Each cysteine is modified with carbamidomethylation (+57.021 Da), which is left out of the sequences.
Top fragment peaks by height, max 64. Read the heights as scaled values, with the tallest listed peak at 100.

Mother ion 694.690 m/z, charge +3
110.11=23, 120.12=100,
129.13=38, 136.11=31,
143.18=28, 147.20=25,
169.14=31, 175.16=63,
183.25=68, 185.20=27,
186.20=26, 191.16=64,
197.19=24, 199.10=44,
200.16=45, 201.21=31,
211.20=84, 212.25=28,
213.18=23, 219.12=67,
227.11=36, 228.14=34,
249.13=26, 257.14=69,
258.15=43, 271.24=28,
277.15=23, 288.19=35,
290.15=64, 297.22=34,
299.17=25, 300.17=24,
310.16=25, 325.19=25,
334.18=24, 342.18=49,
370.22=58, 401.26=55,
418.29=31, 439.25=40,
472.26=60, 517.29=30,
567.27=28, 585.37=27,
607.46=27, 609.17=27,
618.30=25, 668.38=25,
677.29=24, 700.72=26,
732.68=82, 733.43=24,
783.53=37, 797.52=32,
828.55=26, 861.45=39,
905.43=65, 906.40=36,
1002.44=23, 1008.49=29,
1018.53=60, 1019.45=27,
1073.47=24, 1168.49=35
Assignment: AFAAGVTPAQCFEM(+15.99)LALIR [near certain]
Modifications: oxidation on M14 | Theoretical neutral mass: 2081.0438 Da | Matched intensity: 33% | Cleavages seen: 13 of 18 | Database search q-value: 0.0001 | Measured neutral mass: 2081.048 Da | Order taken from the database: A1-F2, A4-G5, P8-Q10, E13-M14
Marked peaks: 110.11 is b(2)++, 120.12 is Imm-F, 175.16 is y(1), 191.16 is a(2), 219.12 is b(2), 271.24 is y(2)-NH3, 288.19 is y(2), 290.15 is b(3), 401.26 is y(3), 418.29 is b(5), 472.26 is y(4), 517.29 is b(6), 585.37 is y(5), 618.30 is b(7), 783.53 is y(13)++, 861.45 is y(7), 1008.49 is y(8), 1168.49 is y(9)

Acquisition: The origin of the sample is Salmonella phage SPN3US. Peptides were generated by digestion with trypsin. Instrument = Orbitrap Fusion Lumos. Expect fragment mass errors of up to 0.5 m/z.